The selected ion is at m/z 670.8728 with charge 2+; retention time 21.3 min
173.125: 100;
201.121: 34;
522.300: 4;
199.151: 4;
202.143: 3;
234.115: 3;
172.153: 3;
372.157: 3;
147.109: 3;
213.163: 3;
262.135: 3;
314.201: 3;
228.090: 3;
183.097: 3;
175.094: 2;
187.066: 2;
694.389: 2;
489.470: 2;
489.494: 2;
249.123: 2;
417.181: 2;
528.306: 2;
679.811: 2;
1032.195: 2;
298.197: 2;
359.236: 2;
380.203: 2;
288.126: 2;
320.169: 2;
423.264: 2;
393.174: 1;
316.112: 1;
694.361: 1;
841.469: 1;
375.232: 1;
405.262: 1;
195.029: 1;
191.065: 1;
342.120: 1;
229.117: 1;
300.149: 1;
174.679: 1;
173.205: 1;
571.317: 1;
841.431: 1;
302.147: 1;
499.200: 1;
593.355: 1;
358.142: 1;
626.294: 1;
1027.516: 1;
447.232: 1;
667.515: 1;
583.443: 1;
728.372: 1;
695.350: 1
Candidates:
* TVLGEFTAFLDK - confident
Mods: none | Calculated monoisotopic mass: 1339.7024 Da | Backbone bonds with an ion: 8 of 11 | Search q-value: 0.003 | Order not fixed by the main ion series: T1-V2, G4-E5, T7-A8
Peak identities: 147.109 -> y1, 262.135 -> y2, 375.232 -> y3, 522.300 -> y4, 694.389 -> y6, 841.431 -> y7, 1027.516 -> y9, 201.121 -> b2, 314.201 -> b3, 173.125 -> a2, 187.066 -> int GE, 229.117 -> int LD, 249.123 -> int FT, 300.149 -> int LGE

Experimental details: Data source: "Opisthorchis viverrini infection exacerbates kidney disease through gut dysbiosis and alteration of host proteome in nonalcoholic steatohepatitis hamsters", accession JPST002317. The study asks how a high-fat high-fructose (HFF) diet combined with Opisthorchis viverrini liver fluke infection affects kidney disease through gut microbiome and host proteome changes in hamsters. Hamsters were fed a normal or HFF diet, with or without O. viverrini infection, for three months. Host proteins in feces were profiled by label-free LC-MS/MS, with three injections per sample. The proteins were cleaved with trypsin.